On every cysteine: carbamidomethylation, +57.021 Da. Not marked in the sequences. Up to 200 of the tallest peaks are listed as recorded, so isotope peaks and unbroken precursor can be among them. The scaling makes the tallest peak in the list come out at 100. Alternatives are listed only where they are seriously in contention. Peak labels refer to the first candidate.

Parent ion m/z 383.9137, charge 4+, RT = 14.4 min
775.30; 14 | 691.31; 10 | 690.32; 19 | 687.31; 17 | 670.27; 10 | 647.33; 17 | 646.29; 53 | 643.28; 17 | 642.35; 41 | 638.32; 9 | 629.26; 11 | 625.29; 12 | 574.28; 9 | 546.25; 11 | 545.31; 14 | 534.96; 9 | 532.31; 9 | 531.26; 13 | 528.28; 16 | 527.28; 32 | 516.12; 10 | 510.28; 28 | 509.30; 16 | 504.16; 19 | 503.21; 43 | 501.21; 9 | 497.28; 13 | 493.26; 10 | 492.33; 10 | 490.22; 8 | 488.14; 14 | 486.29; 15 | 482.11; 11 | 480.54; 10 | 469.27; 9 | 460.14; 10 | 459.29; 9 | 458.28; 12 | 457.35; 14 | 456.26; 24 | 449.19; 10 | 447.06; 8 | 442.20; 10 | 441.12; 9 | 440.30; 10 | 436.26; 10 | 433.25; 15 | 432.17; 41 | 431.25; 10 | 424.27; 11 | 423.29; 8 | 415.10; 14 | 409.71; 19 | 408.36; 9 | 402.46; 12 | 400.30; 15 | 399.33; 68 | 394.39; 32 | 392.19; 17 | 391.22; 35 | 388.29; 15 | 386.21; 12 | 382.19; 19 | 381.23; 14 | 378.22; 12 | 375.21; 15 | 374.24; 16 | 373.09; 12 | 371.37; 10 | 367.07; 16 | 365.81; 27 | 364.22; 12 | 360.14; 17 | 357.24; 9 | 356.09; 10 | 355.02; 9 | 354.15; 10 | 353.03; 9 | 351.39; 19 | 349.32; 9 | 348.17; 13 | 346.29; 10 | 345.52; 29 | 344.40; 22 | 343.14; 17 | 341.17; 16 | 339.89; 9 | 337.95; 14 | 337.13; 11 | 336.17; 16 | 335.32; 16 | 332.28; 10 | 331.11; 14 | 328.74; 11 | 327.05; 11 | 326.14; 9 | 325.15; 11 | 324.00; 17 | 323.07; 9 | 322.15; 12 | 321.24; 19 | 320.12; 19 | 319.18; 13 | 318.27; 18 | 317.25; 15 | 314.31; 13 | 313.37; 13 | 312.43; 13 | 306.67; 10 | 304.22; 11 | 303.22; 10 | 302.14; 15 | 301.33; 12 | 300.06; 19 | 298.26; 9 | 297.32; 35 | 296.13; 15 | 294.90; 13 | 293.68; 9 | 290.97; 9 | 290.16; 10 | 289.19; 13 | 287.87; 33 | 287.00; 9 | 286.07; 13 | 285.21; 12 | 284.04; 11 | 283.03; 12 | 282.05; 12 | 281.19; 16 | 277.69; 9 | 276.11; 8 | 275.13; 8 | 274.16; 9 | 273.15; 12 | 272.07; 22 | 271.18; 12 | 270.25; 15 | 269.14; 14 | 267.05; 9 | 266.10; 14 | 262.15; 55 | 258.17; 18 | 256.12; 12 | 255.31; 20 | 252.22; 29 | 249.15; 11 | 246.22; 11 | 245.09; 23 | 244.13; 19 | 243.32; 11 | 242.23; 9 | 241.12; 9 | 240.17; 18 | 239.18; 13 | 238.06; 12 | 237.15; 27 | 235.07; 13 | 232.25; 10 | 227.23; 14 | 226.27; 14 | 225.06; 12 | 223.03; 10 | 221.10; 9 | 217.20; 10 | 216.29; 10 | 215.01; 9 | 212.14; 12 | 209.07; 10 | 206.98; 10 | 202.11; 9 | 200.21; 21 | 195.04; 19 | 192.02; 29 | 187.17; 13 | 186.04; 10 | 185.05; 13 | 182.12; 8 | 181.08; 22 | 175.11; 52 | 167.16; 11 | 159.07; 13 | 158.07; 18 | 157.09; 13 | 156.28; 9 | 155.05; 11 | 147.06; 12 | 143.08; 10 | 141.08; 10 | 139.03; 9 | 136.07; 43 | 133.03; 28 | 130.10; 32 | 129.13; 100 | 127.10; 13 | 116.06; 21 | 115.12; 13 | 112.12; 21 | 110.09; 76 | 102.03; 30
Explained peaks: 175.11 y1 | 262.15 y2 | 399.33 y3 | 527.28 y4 | 687.31 y5 | 503.21 b4 | 110.09 immonium H | 400.30 y3 isotope | 504.16 b4 isotope
Rank 1: ACRDVDECQHSR (confidence 99%)
PTMs: only the fixed ones
Precursor mass error: +0.1 ppm
Explained intensity: 12%
Backbone bonds with an ion: 6 of 11
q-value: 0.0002
Protein: Nidogen-1 (Nid1, P10493)
Residues: 797-808
Species: Mus musculus
Measured neutral mass: 1531.626 Da
Order not fixed by the main ion series: A1-D4, V5-E7

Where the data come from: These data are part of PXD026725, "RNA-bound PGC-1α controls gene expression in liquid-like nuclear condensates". This sample is of Mus musculus origin. Digestion enzyme: trypsin. Fragment m/z values are accurate only to about 0.5.